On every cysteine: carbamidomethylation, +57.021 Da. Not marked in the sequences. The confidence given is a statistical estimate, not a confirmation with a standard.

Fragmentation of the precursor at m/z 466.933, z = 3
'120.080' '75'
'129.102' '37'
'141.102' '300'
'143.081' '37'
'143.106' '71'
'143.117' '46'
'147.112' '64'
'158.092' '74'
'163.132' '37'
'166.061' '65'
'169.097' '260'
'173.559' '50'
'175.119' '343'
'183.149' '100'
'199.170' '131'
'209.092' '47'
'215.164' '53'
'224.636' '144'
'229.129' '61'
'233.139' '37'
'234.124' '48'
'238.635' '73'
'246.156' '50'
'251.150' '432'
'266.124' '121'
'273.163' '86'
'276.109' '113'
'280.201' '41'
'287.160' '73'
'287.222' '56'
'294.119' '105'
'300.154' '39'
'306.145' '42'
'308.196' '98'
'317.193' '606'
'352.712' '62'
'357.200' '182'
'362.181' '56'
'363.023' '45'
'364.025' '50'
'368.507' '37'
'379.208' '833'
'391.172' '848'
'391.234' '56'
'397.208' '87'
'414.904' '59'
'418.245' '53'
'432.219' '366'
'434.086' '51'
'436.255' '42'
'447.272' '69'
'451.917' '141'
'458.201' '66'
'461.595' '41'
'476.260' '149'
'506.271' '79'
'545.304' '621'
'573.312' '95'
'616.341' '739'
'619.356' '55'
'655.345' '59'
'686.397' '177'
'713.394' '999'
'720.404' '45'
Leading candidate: IHQPPLPALDAAR
How sure: 99%
Also possible: -
Modified residues: none | Elemental formula: C63H103N19O17 | Calculated monoisotopic mass: 1397.7779 Da | Intensity explained: 68% | Backbone bonds with an ion: 11 of 12 | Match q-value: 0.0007 | Precursor neutral mass: 1397.777 Da | Order not shown by the fragments: I1-H2
Assignments: 141.102 (internal-PA-CO), 143.081 (internal-AA), 158.092 (y1-NH3), 169.097 (internal-PA), 175.119 (y1), 229.129 (y2-NH3), 233.139 (b2-H2O), 238.635 (b4++), 246.156 (y2), 251.150 (b2), 266.124 (internal-HQ), 287.160 (b5++), 300.154 (internal-ALD), 308.196 (internal-PPL), 317.193 (y3), 357.200 (y7++), 362.181 (b3-NH3), 379.208 (b3), 397.208 (internal-PALD), 432.219 (y4), 436.255 (internal-QPPL), 476.260 (b4), 545.304 (y5), 573.312 (b5), 616.341 (y6), 686.397 (b6), 713.394 (y7)

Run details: The protease here was trypsin. The data come from Orbitrap Fusion.